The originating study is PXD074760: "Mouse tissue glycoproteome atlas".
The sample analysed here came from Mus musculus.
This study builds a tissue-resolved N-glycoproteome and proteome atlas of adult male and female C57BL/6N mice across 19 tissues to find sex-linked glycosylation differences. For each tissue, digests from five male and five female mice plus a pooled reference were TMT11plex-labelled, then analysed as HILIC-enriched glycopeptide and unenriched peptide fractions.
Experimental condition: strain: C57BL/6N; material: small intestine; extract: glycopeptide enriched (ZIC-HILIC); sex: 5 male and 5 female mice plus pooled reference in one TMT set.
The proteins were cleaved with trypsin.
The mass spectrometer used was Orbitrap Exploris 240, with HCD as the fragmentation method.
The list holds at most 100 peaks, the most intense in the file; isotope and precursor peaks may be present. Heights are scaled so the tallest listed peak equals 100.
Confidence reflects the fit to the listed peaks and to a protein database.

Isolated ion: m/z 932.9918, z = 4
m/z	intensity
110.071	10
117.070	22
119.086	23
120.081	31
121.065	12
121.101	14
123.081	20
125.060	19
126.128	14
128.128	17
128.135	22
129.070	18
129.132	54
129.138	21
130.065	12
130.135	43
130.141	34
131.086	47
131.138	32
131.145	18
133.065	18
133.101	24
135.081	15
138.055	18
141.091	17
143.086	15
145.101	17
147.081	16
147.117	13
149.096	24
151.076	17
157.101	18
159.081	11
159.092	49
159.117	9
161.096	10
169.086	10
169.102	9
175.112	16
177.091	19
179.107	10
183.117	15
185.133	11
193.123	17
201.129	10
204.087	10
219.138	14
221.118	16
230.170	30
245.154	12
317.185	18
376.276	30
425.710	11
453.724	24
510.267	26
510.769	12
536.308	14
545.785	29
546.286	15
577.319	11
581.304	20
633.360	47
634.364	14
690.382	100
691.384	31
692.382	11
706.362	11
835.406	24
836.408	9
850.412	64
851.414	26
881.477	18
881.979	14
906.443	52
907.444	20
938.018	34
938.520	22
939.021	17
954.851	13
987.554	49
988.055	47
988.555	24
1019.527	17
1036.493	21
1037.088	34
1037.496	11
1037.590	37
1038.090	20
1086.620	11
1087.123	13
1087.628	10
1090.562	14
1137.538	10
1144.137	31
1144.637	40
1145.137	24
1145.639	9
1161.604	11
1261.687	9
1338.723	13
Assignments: 376.276 = y1; 536.308 = y2; 633.360 = y3; 317.185 = y3++; 690.382 = y4; 850.412 = y5; 425.710 = y5++; 1036.493 = y6; 1137.538 = y7; 577.319 = b3; 706.362 = b4; 835.406 = b5; 906.443 = b6; 1019.527 = b7; 1090.562 = b8; 1161.604 = b9; 881.477 = b13++; 938.018 = b14++; 987.554 = b15++; 1037.088 = b16++; 1086.620 = b17++; 1144.137 = b18++; 1338.723 = b22-NH3++; 120.081 = imm. F; 159.092 = imm. W; 230.170 = whole tag; 126.128 = reporter; 128.128 = reporter; 128.135 = reporter; 129.132 = reporter; 129.138 = reporter; 130.135 = reporter; 130.141 = reporter; 131.138 = reporter; 131.145 = reporter; 634.364 = y3 iso1; 691.384 = y4 iso1; 692.382 = y4 iso2; 836.408 = b5 iso1; 851.414 = y5 iso1; 881.979 = b13++ iso1; 907.444 = b6 iso1; 938.520 = b14++ iso1; 939.021 = b14++ iso2; 988.055 = b15++ iso1; 988.555 = b15++ iso2; 1037.496 = y6 iso1; 1037.590 = b16++ iso1; 1038.090 = b16++ iso2; 1087.123 = b17++ iso1; 1087.628 = b17++ iso2; 1144.637 = b18++ iso1; 1145.137 = b18++ iso2; 1145.639 = b18++ iso3
Candidate: (+229.16)-EAFQ(+0.98)EALAAAGDK(+229.16)LVVVDFSATWC(+57.02)GPC(+57.02)K(+229.16)
Reliability: 0.98
Molecular formula: C159[13C]12H265N36[15N]3O49S2
Calculated mass: 3727.9198 Da
Precursor mass error: +4.9 ppm
Bond coverage: 20 of 27
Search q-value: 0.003
Source protein: Thioredoxin (Txn, P10639)
Residues: 9-36
Residues whose order the peaks leave open: E1-F3, A10-K13, F19-A21